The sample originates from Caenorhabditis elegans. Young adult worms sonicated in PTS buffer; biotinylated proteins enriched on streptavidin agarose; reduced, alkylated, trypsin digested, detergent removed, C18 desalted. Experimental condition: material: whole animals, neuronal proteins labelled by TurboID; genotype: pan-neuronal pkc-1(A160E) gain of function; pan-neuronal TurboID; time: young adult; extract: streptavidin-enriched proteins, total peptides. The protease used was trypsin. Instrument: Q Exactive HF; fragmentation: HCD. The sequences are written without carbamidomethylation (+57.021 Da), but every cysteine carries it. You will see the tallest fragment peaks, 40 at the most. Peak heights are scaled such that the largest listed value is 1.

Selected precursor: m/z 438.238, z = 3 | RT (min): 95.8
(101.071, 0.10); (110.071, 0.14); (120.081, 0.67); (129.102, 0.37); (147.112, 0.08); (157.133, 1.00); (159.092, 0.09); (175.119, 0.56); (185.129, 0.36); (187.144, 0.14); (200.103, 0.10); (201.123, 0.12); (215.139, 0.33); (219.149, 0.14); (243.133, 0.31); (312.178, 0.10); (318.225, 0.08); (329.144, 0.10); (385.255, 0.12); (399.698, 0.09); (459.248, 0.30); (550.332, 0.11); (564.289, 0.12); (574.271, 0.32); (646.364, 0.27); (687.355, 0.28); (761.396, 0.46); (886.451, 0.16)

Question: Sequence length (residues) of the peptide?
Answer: 11 amino acid residues.

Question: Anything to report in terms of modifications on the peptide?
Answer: None to report.

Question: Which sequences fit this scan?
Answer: ALIEAQLDFHR
Confidence in the match: 99%
Next best: none

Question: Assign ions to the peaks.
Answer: 101.071: imm. Q, 110.071: imm. H, 120.081: imm. F, 157.133: a2, 175.119: y1, 185.129: b2, 200.103: int. AQ, 215.139: int. IE-CO, 243.133: int. IE, 312.178: y2, 329.144: int. EAQ, 399.698: y6-NH3^2+, 459.248: y3, 574.271: y4, 687.355: y5, 886.451: y7

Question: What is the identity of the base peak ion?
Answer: m/z 157.133 is a2: the first 2 residues (AL), charge 1+, minus CO.

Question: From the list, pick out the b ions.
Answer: b2.